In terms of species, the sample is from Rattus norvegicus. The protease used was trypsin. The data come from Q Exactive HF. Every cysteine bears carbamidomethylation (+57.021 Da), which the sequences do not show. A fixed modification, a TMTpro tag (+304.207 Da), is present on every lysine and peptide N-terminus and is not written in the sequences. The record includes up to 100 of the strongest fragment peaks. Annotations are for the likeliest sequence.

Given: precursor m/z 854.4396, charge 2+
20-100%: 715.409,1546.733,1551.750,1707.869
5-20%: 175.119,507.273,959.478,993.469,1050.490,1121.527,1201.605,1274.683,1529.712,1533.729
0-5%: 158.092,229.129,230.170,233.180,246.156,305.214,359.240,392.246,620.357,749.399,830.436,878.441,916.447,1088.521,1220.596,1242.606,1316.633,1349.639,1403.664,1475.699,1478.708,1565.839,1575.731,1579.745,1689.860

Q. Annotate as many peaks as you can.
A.
m/z 175.119: y1
m/z 246.156: y2
m/z 359.240: y3
m/z 715.409: y7
m/z 830.436: y8
m/z 959.478: y9
m/z 1088.521: y10
m/z 1201.605: y11
m/z 1316.633: y12
m/z 392.246: b1
m/z 507.273: b2
m/z 620.357: b3
m/z 749.399: b4
m/z 878.441: b5
m/z 993.469: b6
m/z 1050.490: b7
m/z 1121.527: b8
m/z 1220.596: b9
m/z 1349.639: b10
m/z 158.092: y1-NH3
m/z 229.129: y2-NH3
m/z 1707.869: parent
m/z 305.214: whole tag

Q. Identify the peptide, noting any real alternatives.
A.
1. SDIEEN(deam)GAVEIAR [near certain, 99%]

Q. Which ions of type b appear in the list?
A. b1, b2, b3, b4, b5, b6, b7, b8, b9 and b10.

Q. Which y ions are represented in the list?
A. y1, y2, y3, y7, y8, y9, y10, y11 and y12.

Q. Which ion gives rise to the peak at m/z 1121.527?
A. Identity of m/z 1121.527: b8 - the first 8 residues (SDIEENGA), charge 1+.

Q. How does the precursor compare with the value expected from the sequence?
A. Since the calculated m/z is 854.4397, the error works out to -0.1 ppm.